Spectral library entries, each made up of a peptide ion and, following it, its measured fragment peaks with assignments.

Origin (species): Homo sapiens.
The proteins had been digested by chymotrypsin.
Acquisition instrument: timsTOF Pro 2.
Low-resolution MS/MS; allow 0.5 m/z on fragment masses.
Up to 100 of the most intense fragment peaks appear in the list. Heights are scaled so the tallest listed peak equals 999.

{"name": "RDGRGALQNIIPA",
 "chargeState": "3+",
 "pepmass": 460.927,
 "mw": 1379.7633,
 "moz": [187.14,226.12,307.19,323.54,325.23,340.88,341.22,363.74,405.76,411.87,413.77,419.25,427.76,428.27,428.55,441.26,449.22,450.76,454.27,455.75,457.70,463.29,470.78,471.28,471.79,476.27,476.77,484.78,485.29,485.79,486.29,486.35,497.80,500.30,509.34,510.29,513.14,519.82,519.83,524.31,526.27,527.32,527.82,527.85,527.86,528.32,528.83,532.81,533.31,540.55,540.83,541.32,541.82,542.32,542.35,542.82,543.83,547.73,549.34,568.33,569.32,573.82,575.87,576.37,577.96,583.86,583.88,583.90,584.36,584.87,585.36,589.36,593.31,595.32,597.27,597.86,598.07,598.36,598.86,599.36,652.31,660.31,665.36,667.38,673.37,681.38,725.42,782.46,783.47,783.48,821.44,829.43,896.54,899.50,907.47,909.45,912.47,924.55,951.47,953.47],
 "intensity": [33,19,29,42,23,28,20,30,40,25,24,19,106,78,15,15,19,19,14,28,33,23,87,18,16,21,22,999,339,103,25,15,31,23,15,31,35,22,16,18,28,440,298,14,26,27,26,25,21,20,134,938,643,155,22,17,31,19,28,23,19,14,17,16,14,385,19,14,348,103,43,19,12,23,15,991,19,666,299,70,15,15,16,17,12,25,13,12,13,17,15,14,19,12,12,14,16,24,14,15],
 "assignment": ["y2","","b6(2+)","","","","","b7(2+)","","","","","b8(2+)","","","","","","","","","","","","","","","b9(2+)","b4","","","","","","","y5-NH3","","","","","","y5","","","","","","","","","","b10(2+)","","","","","","","","","","","","","","","","","","","","","","b6-H2O","","b11(2+)","","","","","","","","","","","","","","","","","","","","","","","",""]}
Assignment confidence: 0.99

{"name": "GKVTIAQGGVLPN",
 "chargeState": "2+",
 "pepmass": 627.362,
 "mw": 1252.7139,
 "moz": [182.01,213.19,230.15,267.23,270.21,274.15,296.23,303.20,315.21,326.21,343.23,360.24,365.25,371.26,382.24,386.26,387.28,413.24,416.35,428.28,431.29,435.25,435.26,438.26,445.23,447.79,455.28,456.30,465.24,472.77,472.78,477.32,477.77,480.31,480.80,482.33,486.77,499.35,500.30,507.08,511.29,512.27,525.86,526.30,526.33,535.32,547.36,552.38,553.44,556.33,561.33,570.38,580.34,584.34,593.33,601.87,607.53,607.70,614.84,619.38,619.80,623.86,637.36,639.31,639.40,651.39,666.84,681.41,683.46,692.38,697.15,698.43,707.87,728.92,729.16,755.41,768.39,795.46,812.47,815.47,883.53,885.49,911.53,912.53,913.53,926.56,941.43,947.47,948.58,996.60,1006.59,1007.04,1007.57,1007.59,1024.61,1025.61,1026.61,1039.49,1040.50,1041.50],
 "intensity": [39,144,341,37,43,40,38,46,38,44,91,45,36,46,37,37,37,75,36,39,39,50,44,62,43,38,41,76,40,47,42,43,56,43,84,37,54,113,61,37,41,72,51,55,57,62,68,52,42,67,45,52,71,43,60,40,70,57,37,49,55,64,43,77,88,37,39,115,43,55,42,187,41,38,93,130,47,52,104,50,45,42,476,205,53,36,125,50,48,37,79,46,49,51,999,577,118,52,73,42],
 "assignment": ["","y2-NH3","y2","b3-H2O","","","","","","y3-NH3","y3","","","","","b4","","","","","","","","","","","","","","","","","","","","","","b5 or y5","","","","","","","","","","b6-H2O","","y6","","b6","","","","","","","","","","","","","","","","b7-NH3","","","","b7","","","","y8 or b8","","b9-NH3","b9","","","","b10","b10 13C","","","","","","","b11-H2O","","","","b11","b11 13C","","","",""]}
Assignment confidence: 0.99

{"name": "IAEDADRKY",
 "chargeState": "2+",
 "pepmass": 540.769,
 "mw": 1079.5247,
 "moz": [272.17,285.24,286.24,300.14,313.23,314.20,316.14,345.22,358.20,358.21,384.22,384.71,384.73,387.18,393.72,402.73,403.23,416.73,425.76,427.27,429.23,431.75,439.73,440.23,440.74,441.76,448.74,449.24,450.76,459.27,459.76,460.28,464.61,466.23,466.25,466.30,467.31,471.26,471.29,475.25,475.75,484.26,484.75,485.26,487.30,489.24,500.26,500.32,502.20,508.79,509.30,523.78,531.31,531.78,531.79,532.29,532.78,532.80,533.26,534.99,535.01,536.27,538.31,581.33,586.27,586.32,604.33,615.28,635.33,652.36,653.36,654.36,697.34,715.35,716.35,734.37,750.35,767.38,767.41,768.38,769.37,771.37,786.38,787.38,878.40,879.39,879.41,896.41,897.42,898.41,898.44,899.46,901.44,917.48,933.39,950.43,951.41,967.44,968.45,969.45],
 "intensity": [25,18,33,16,21,18,27,19,18,19,50,32,30,27,19,18,16,26,19,21,41,17,158,114,37,17,183,57,49,87,17,17,25,25,19,168,34,27,30,17,17,729,197,160,20,18,26,16,28,22,17,20,20,19,33,87,42,16,18,22,19,29,24,190,23,65,29,30,18,353,112,53,24,95,29,19,20,656,18,260,46,25,96,20,99,19,19,999,466,148,29,18,18,30,19,40,18,748,358,98],
 "assignment": ["","","a3","","","","","","","","y6(2+)","","","","","","","","","","b4","","y7-H2O(2+)","","","","y7(2+)","","","","","","","","","y3","y3 13C","","","","","y8(2+)","","","","","b5","","","","","","","","prec-H2O(2+)","","","","","","","","","y4","","","","b6","","y5","y5 13C","","","","","","","y6","","","","b7","","","y7-H2O","","","y7","y7 13C","","","","","","","y8-NH3","y8-NH3 13C","y8","y8 13C",""]}
Assignment confidence: 0.99

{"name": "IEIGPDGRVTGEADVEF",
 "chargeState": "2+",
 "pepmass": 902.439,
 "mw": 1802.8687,
 "moz": [243.17,288.25,295.16,295.17,314.18,356.25,357.25,394.23,438.14,462.26,465.32,479.28,480.82,484.34,509.25,516.70,556.30,561.19,577.17,579.30,605.86,607.29,622.37,625.34,627.86,628.84,632.31,635.69,686.36,692.35,699.25,699.36,702.30,704.38,705.86,706.36,706.87,707.33,707.37,708.82,712.37,712.87,723.35,725.35,728.30,730.83,731.34,736.41,737.04,737.67,741.40,741.90,742.41,744.82,746.89,755.39,755.90,756.39,764.38,771.40,773.44,781.39,781.89,782.40,787.38,789.42,794.90,796.90,798.65,807.17,811.91,815.46,819.91,819.93,820.41,820.91,830.75,836.12,845.38,846.32,850.33,853.89,855.49,867.38,890.28,893.94,894.44,904.93,920.49,937.52,958.77,966.43,973.05,973.93,978.17,1045.80,1053.48,1183.59,1184.09,1240.12],
 "intensity": [167,113,267,125,114,128,182,147,110,118,125,120,125,115,210,109,167,129,111,125,115,118,136,118,136,110,117,149,161,234,118,305,170,127,952,150,131,109,142,141,175,314,184,174,204,476,221,454,163,118,186,430,131,113,114,748,113,178,118,149,138,641,275,199,167,120,271,117,161,153,113,113,999,125,827,334,122,179,188,185,141,120,120,217,193,262,210,129,202,129,134,129,117,118,109,124,113,398,218,122],
 "assignment": ["b2","","y2","","","b3","","y3","","","","","","","y4","","","","","","","b6-H2O","","b6","","","","","","","","","","","b14(2+)","","","","","","","","","","","","","","","","","","","","","b15(2+)","","","","","","y15(2+)","","","","","","","","","","","b16(2+)","","","","","","","","","","","y8","","","","","b9-NH3","b9","","y9","","","","","","","",""]}
Assignment confidence: 0.99

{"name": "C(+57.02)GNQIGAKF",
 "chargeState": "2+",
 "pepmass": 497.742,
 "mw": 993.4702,
 "moz": [257.20,287.11,293.14,294.21,294.23,308.19,316.11,332.14,349.16,364.19,365.25,368.22,370.27,371.23,372.18,382.25,383.24,384.22,387.23,396.71,406.20,412.51,413.24,415.72,420.23,422.27,422.28,423.27,426.14,432.26,434.75,437.69,437.93,443.16,443.83,447.17,448.93,450.23,450.28,456.73,460.19,461.17,476.29,476.73,481.23,487.23,488.76,488.81,489.24,489.26,490.96,492.62,494.20,524.28,528.25,530.25,532.21,535.35,536.35,545.27,545.30,554.27,556.24,558.26,573.27,584.31,586.30,602.36,613.26,615.31,623.33,645.38,646.37,647.38,655.32,658.35,663.40,667.27,683.31,684.30,686.34,689.30,701.31,702.32,702.41,708.35,726.34,772.34,777.44,777.47,778.44,787.38,793.29,794.30,815.37,816.38,817.43,818.43,834.45,835.46],
 "intensity": [88,116,107,303,123,80,164,355,239,107,192,241,166,82,92,102,88,92,114,89,113,85,92,116,123,978,129,164,109,196,116,115,80,269,84,94,116,99,94,83,674,144,83,104,80,89,186,81,109,357,166,86,150,210,300,83,106,418,179,126,95,87,202,132,103,144,106,85,102,443,102,99,129,227,92,206,149,108,159,281,629,88,186,120,95,87,129,93,645,96,143,110,149,99,999,103,223,92,595,118],
 "assignment": ["","","","y2","","","","b3","","","y3","","","","","","","","","","","","","","","y4","","","","","","","","b4-NH3","","","","","","","b4","b4 13C","","","","","prec-H2O(2+)","","","","","","","","","","","y5","y5 13C","","","","b5-NH3","","b5","","","","b6-NH3","","","","","","","","y6","","b7-H2O","b7-NH3","","","b7","","","","","","y7","","","","","","","","","","y8","y8 13C"]}
Assignment confidence: 0.99

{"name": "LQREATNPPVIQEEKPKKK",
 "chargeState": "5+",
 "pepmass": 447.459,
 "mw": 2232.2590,
 "moz": [199.21,249.16,258.14,258.19,275.24,291.16,340.21,350.70,354.29,364.22,369.21,381.21,381.23,381.74,385.75,390.72,391.72,393.46,398.24,407.24,407.74,410.26,417.28,425.77,426.27,433.21,433.26,433.59,434.26,435.27,444.53,451.22,452.23,453.22,453.23,455.77,456.27,468.81,474.32,483.38,485.27,490.31,491.31,499.32,499.34,499.82,500.31,500.38,501.38,504.29,505.31,507.83,508.32,511.66,512.31,526.35,537.85,564.30,564.37,564.87,565.30,565.34,565.37,571.34,572.35,582.33,598.89,613.89,614.38,614.40,616.36,617.33,628.46,635.34,636.34,637.34,662.42,662.92,664.38,665.31,668.28,681.38,699.39,699.41,700.36,701.37,711.44,721.38,740.43,745.40,757.52,764.37,765.38,766.38,813.43,814.43,815.43,851.46,886.53,997.57],
 "intensity": [106,106,132,119,102,102,100,100,152,113,176,136,173,138,105,115,101,106,113,252,232,108,99,117,130,196,109,198,140,143,135,398,217,123,130,325,105,100,158,117,100,105,142,792,121,228,364,326,179,103,129,538,157,154,123,100,152,818,652,151,214,130,344,386,100,116,102,428,102,142,103,152,244,905,425,257,572,325,113,204,321,301,360,118,583,371,225,111,106,112,114,298,223,143,999,402,124,133,370,201],
 "assignment": ["","","y2-NH3","","y2","","","","","","","","b3-NH3","","","","","","b3","b7(2+)","","","","","","","","","","","","","","","","b8(2+)","","","","y4-NH3","","","","","","","","y4","","b9(2+)","","y8(2+)","","","","","","y9(2+)","","","","","","","","","","y10(2+)","","","","","y5","","","","y11(2+)","","","","","b6-H2O","b6","","","","","","y6-NH3","","y6","","","","b7","b7 13C","","","y7","y8-NH3"]}
Assignment confidence: 0.99